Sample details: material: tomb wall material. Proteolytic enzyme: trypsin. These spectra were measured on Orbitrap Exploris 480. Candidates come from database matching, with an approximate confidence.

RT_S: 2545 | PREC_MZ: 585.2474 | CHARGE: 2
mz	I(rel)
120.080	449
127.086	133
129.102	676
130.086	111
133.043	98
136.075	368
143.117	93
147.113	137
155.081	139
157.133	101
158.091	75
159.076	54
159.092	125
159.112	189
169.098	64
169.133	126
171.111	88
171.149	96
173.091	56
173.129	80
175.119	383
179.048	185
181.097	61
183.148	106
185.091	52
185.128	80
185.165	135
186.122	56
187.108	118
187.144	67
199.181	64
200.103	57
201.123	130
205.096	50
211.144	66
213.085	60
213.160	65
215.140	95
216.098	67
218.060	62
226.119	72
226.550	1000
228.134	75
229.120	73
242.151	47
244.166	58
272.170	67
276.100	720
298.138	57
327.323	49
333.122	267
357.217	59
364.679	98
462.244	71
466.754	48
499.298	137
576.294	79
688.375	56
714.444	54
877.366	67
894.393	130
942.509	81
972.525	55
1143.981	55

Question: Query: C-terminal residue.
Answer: Cysteine, C.

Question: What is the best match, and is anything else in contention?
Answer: KFWNTC[Carbamidomethyl]GPC[Carbamidomethyl]
Confidence: 99%
Close rivals: none

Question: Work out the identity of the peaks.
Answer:
| m/z | ion |
|---|---|
| 179.048 | y1 |
| 276.100 | y2 |
| 333.122 | y3 |
| 462.244 | b3 |
| 576.294 | b4 |
| 894.393 | b7 |
| 877.366 | b7-NH3 |
| 120.080 | F immonium |
| 133.043 | C(cam) immonium |
| 159.092 | W immonium |